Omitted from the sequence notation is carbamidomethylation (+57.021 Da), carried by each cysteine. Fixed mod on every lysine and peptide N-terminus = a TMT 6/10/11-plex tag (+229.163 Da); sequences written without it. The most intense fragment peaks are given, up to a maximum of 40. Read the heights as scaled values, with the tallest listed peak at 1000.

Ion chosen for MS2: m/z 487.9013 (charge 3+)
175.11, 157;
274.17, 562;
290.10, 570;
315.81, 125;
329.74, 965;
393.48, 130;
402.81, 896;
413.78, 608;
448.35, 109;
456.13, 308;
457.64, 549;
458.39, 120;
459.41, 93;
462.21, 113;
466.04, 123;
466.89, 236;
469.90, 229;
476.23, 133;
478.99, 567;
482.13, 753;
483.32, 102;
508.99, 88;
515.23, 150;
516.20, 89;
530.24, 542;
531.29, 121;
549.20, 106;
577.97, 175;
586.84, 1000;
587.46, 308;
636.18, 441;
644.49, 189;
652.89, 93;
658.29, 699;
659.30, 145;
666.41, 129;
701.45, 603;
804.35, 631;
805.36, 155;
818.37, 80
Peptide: YHQPASSGDDR
Certainty: 0.99
Calculated mass: 1460.6847 Da | Error: -1.8 ppm | Share of listed intensity explained: 69% | Backbone bonds with an ion: 7 of 10 | Organism: Rattus norvegicus | Order taken from the database: Y1-H2, P4-A5, G8-D9
Interpreted peaks:
m/z 175.11: y1
m/z 290.10: y2
m/z 329.74: b3 2+
m/z 402.81: y8 2+
m/z 413.78: b5 2+
m/z 448.35: b6-H2O 2+
m/z 457.64: b6 2+ or y9-H2O 2+
m/z 462.21: y4
m/z 466.89: y9 2+
m/z 482.13: p-H2O 3+
m/z 530.24: b2
m/z 531.29: b2 isotope
m/z 549.20: y5
m/z 577.97: b9-H2O 2+
m/z 586.84: b9 2+
m/z 636.18: y6
m/z 644.49: b10 2+
m/z 658.29: b3
m/z 659.30: b3 isotope
m/z 804.35: y8
m/z 805.36: y8 isotope

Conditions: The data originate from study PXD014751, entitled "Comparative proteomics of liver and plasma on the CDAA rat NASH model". The analysed material came from Rattus norvegicus. Liver homogenised, or plasma depleted of six abundant proteins; SDS denaturation, TCEP/iodoacetamide, acetone precipitation, trypsin/LysC digest, TMT labelling, high-pH reversed-phase fractionation into 8 fractions; nanoLC C18 75 cm, Orbitrap Fusion Lumos SPS-MS3. Conditions of this sample: strain: Han Wistar (RjHan:WI); time: 12 weeks on diet; diet: CDAA and CSAA animals mixed in one TMT plex. Peptides were produced with trypsin as the protease. MS/MS on Orbitrap Fusion Lumos, fragmentation by CID. MS2 resolution: low (0.5 m/z tolerance).